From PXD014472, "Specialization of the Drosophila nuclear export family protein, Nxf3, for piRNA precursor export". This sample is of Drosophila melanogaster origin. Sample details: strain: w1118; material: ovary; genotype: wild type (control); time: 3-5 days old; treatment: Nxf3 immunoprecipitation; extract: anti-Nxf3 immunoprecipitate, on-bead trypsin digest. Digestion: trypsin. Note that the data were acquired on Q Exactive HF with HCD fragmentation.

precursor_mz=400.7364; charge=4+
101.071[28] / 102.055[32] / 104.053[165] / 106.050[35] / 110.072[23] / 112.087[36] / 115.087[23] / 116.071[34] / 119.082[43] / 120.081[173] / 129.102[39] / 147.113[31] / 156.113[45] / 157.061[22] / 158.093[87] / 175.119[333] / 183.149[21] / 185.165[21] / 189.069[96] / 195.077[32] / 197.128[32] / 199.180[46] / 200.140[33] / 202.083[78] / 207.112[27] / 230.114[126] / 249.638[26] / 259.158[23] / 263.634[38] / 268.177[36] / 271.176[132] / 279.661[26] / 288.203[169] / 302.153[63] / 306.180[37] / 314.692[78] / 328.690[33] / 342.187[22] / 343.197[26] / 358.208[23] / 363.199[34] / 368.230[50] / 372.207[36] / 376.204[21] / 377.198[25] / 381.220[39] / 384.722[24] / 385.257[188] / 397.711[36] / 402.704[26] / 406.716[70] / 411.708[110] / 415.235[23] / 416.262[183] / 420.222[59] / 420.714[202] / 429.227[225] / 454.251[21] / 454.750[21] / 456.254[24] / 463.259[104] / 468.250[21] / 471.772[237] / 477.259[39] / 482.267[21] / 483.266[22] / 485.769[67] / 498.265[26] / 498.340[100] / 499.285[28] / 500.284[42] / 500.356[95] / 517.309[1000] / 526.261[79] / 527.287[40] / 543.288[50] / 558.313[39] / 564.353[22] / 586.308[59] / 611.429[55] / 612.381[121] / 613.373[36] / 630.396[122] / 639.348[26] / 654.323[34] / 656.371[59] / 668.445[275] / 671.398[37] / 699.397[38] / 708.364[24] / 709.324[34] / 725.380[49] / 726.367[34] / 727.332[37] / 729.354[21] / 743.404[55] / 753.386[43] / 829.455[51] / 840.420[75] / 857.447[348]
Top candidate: KREELSNILTQLR - confident, 99%
Mods: none
Elemental formula: C68H122N22O22
Theoretical neutral mass: 1598.9104 Da
Error: +3.8 ppm
Share of listed intensity explained: 54%
Cleavages seen: 9 of 12
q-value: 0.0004
Taxon: Drosophila melanogaster
Identified fragments: y1 175.119, y2 288.203, y3 416.262, y4 517.309, y4(2+) 259.158, y5 630.396, b4 543.288, b5 656.371, b5(2+) 328.690, b6 743.404, b6(2+) 372.207, b7 857.447, b7(2+) 429.227, b8(2+) 485.769, y1-NH3 158.093, y2-NH3 271.176, y4-NH3 500.284, y5-H2O 612.381, b2-NH3 268.177, b4-NH3 526.261, b4-NH3(2+) 263.634, b5-NH3 639.348, b6-H2O(2+) 363.199, b7-NH3 840.420, b7-H2O(2+) 420.222, b7-NH3(2+) 420.714, b8-NH3(2+) 477.259, a7 829.455, int. SN 202.083, int. TQ 230.114, int. LTQ 343.197, imm. Q 101.071, imm. E 102.055, imm. R-NH3 112.087